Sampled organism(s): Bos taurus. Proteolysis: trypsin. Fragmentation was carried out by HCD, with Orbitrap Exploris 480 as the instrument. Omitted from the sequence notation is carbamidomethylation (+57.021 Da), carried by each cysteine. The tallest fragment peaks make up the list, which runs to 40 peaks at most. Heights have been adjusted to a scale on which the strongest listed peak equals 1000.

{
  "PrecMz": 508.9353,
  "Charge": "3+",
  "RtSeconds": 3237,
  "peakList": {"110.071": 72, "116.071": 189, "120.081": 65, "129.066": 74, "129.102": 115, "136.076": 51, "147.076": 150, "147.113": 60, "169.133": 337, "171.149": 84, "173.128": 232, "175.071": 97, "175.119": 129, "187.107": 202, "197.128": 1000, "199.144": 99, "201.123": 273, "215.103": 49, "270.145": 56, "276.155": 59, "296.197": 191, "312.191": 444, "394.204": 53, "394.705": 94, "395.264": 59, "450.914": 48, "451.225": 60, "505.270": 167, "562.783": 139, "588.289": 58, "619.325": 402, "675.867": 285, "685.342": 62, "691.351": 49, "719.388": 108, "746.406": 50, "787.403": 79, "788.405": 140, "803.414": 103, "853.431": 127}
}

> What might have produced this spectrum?
SSLIDRPAPHFER
Conf.: secure, 99%

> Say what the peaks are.
110.071 [Imm-H], 120.081 [Imm-F], 147.076 [a2], 175.071 [b2], 175.119 [y1], 270.145 [b3-H2O], 450.914 [y11³⁺], 505.270 [y8²⁺], 562.783 [y9²⁺], 588.289 [y4], 619.325 [y10²⁺], 675.867 [y11²⁺], 685.342 [y5], 719.388 [y12²⁺], 853.431 [y7]